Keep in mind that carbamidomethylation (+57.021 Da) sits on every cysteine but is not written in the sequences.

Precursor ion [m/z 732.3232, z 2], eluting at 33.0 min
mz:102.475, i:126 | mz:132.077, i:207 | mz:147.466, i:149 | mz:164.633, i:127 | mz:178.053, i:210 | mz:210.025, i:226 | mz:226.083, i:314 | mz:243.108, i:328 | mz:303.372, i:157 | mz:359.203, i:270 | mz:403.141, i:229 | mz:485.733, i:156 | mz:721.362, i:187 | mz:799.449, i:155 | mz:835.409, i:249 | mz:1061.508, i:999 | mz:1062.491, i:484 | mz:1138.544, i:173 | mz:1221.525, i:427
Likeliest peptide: NQCPENASGFPSR - 90%
Calculated mass: 1462.6259 Da
Share of listed intensity explained: 58%
Bond coverage: 5 of 12
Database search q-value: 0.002
Precursor neutral mass: 1462.632 Da
Order taken from the database: N1-Q2, P4-E5, A7-F10, P11-R13
Assignments: 1061.508 (y10), 1221.525 (y11), 243.108 (b2), 226.083 (b2-17), 359.203 (y3), 835.409 (y8), 403.141 (b3), 721.362 (y7)

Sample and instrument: Protease for the digest: trypsin. Instrument: Q Exactive, HCD.